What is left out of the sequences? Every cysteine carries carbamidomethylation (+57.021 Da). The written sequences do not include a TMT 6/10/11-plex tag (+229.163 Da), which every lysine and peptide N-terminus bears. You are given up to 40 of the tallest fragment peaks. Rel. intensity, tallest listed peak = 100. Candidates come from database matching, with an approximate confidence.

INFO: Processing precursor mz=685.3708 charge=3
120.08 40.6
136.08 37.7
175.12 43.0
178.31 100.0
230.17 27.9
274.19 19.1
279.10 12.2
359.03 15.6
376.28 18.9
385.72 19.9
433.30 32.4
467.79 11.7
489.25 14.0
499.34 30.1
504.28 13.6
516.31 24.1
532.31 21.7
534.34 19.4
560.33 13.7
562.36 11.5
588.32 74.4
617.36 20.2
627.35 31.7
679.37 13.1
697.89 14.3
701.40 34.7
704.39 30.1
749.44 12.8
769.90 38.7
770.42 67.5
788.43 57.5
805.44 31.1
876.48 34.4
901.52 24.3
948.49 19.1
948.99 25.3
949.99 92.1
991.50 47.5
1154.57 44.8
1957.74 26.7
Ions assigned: 175.12: y1; 516.31: y4; 467.79: b4++; 532.31: b5++; 769.90: b9++; 679.37: parent-H2O+++; 120.08: Imm-F; 230.17: tag ion
Interpretation: AKFEELCSDLLDR (good)
Modified residues: only the fixed ones | Molecular formula: C84[13C]8H150N20[15N]2O28S | Calculated mass: 2053.0920 Da | Mass error: -0.7 ppm | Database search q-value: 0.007 | Precursor neutral mass: 2053.091 Da

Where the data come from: The material is from Arabidopsis thaliana. Sample details: strain: Col-4; material: seedlings; genotype: wild type; medium: half-strength Murashige and Skoog, 1% sucrose, agar; fraction: 5. Peptides were generated by digestion with trypsin. For these measurements the instrument was Orbitrap Fusion Lumos and fragmentation was done by HCD.